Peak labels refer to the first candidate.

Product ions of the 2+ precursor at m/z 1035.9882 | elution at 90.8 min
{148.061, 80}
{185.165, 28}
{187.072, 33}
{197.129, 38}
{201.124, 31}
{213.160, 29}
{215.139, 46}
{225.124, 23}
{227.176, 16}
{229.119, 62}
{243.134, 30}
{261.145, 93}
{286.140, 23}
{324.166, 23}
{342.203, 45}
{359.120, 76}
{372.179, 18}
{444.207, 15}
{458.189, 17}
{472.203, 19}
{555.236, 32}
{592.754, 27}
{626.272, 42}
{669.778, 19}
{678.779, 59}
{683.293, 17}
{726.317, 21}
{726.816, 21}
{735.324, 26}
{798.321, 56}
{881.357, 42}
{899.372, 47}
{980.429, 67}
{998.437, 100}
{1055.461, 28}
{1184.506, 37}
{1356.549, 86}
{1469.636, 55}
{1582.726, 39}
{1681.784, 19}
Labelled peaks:
* 148.061 = y1 +E
* 261.145 = y2 +L
* 324.166 = b3 +SVH
* 555.236 = b5 +CQ
* 626.272 = b6 +A
* 683.293 = b7 +G
* 798.321 = b8 +D
* 899.372 = b9 +T
* 998.437 = b10 +V
* 1055.461 = b11 +G
* 1184.506 = b12 +E
* 592.754 = b12^2
* 1356.549 = b14 +GD
* 678.779 = b14^2
* 1469.636 = b15 +L
* 735.324 = b15^2
* 1582.726 = b16 +L
* 1681.784 = b17 +V
* 243.134 = y2-18
* 372.179 = y3-18
* 881.357 = b9-18
* 980.429 = b10-18
* 669.778 = b14-18^2
* 726.317 = b15-18^2
* 185.165 = internal LV-28
* 187.072 = internal GE
* 201.124 = internal TV
* 213.160 = internal LV
* 227.176 = internal LL
* 229.119 = internal DL
* 286.140 = internal VGE
* 342.203 = internal DLL
* 359.120 = internal GEGD
* 726.816 = b15-18^2+i
Candidates:
1. SVHCQAGDTVGEGDLLVELE (99%)
PTMs: none
Formula: C86H139N23O34S
Precursor mass error: +2.1 ppm
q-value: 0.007
Neutral mass: 2069.962 Da

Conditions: Proteins were subjected to digestion with trypsin. For these measurements the instrument was Q Exactive.